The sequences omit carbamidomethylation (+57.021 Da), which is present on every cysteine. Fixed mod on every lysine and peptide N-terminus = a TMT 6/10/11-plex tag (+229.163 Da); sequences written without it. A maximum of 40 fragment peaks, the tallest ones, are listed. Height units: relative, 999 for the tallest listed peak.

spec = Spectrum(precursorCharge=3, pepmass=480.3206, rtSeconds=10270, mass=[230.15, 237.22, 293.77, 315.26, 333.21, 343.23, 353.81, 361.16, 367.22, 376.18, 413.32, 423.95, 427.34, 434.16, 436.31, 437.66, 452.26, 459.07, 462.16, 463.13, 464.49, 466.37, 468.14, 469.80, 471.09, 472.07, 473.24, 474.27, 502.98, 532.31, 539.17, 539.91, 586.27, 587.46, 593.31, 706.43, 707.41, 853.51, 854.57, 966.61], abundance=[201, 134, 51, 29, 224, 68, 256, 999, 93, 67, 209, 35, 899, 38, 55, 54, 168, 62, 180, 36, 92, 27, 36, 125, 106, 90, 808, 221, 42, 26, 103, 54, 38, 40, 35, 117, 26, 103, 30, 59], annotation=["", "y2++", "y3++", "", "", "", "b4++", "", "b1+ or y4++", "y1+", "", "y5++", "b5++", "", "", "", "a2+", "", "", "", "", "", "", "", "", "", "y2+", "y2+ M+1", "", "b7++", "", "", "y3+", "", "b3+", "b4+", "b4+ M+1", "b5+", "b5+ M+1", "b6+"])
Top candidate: HILLFLPK
Certainty: 98%
Theoretical neutral mass: 1437.9477 Da
Precursor error: -5.4 ppm
Share of listed intensity explained: 52%
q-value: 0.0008
From protein: Protein disulfide-isomerase (P4hb, P04785)
Residues: 258-265
Cleavage: one end was not made by the enzyme
Stretches of unproven order: H1-L3

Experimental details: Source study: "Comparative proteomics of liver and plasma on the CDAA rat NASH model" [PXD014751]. Species sampled: Rattus norvegicus. Conditions of this sample: strain: Han Wistar (RjHan:WI); time: 12 weeks on diet; diet: CDAA and CSAA animals mixed in one TMT plex. Digestion was done with trypsin. The peptide ions were fragmented by CID; the mass spectrometer was Orbitrap Fusion Lumos. MS2 resolution: low (0.5 m/z tolerance).